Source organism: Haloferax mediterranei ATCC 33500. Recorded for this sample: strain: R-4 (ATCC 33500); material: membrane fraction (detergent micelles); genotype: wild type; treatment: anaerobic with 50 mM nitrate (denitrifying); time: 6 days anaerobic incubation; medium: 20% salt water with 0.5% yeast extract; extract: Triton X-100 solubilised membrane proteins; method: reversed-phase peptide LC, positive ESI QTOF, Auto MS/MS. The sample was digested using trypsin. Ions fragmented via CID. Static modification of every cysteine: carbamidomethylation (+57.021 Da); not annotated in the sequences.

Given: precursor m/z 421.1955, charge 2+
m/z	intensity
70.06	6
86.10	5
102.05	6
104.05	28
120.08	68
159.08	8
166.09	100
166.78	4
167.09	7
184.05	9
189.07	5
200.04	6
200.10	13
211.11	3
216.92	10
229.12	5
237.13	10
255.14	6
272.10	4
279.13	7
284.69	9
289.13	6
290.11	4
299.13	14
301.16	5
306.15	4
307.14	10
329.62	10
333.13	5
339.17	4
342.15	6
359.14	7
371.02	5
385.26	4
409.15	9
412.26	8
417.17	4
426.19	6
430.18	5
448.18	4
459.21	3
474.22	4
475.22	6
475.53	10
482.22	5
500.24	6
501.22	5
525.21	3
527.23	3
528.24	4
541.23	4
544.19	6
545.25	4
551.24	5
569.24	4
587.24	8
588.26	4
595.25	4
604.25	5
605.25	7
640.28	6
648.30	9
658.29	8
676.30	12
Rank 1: EVMGTSAF (confidence 0.90)
Formula: C36H56N8O13S | Calculated mass: 840.3688 Da | Matched intensity: 51% | Bond coverage: 5 of 7 | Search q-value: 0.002 | Protein match: Poly(3-hydroxyalkanoate) polymerase subunit PhaE (phaE, I3R9Z3) | Location: 106-113 | Species: Haloferax mediterranei | Observed mass: 840.376 Da | Termini: one end was not made by the enzyme
What each peak is: 166.09 [y1], 237.13 [y2], 482.22 [y5], 229.12 [b2], 417.17 [b4], 605.25 [b6], 676.30 [b7], 306.15 [y3-H2O], 595.25 [y6-H2O], 211.11 [b2-H2O], 342.15 [b3-H2O], 587.24 [b6-H2O], 658.29 [b7-H2O], 648.30 [a7], 159.08 [GT internal], 290.11 [MGT internal], 104.05 [imm(M)], 120.08 [imm(F)]